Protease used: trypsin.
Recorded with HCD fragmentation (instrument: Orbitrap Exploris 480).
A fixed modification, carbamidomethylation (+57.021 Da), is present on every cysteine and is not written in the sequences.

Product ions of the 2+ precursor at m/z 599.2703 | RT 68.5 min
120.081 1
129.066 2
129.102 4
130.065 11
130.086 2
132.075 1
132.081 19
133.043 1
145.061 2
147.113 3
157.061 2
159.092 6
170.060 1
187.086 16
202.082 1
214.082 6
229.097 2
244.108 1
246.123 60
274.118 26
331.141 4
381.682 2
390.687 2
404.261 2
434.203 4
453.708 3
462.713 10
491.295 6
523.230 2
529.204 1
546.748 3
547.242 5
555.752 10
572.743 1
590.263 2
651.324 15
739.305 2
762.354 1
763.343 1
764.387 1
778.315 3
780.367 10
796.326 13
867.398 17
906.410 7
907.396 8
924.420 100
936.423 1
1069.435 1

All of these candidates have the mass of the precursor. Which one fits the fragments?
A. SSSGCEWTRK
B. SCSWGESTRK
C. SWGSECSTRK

C fits best. b and y ions matched in the spectrum: 4 for A, 4 for B and 13 for C.

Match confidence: 99%
Annotated peaks: 129.102 is y1-18, 130.086 is y1-17, 133.043 is immonium C(cam), 145.061 is int. GS, 147.113 is y1, 159.092 is immonium W, 244.108 is int. WG, 246.123 is a2, 274.118 is b2, 331.141 is b3, 381.682 is y6-18(2+), 390.687 is y6(2+), 404.261 is y3, 434.203 is y7(2+), 453.708 is y8-18(2+), 462.713 is y8(2+), 491.295 is y4, 529.204 is b5-18, 546.748 is y9-18(2+), 547.242 is y9-17(2+), 555.752 is y9(2+), 590.263 is precursor-18(2+), 651.324 is y5, 762.354 is y6-18, 763.343 is y6-17, 780.367 is y6, 867.398 is y7, 906.410 is y8-18, 907.396 is y8-17, 924.420 is y8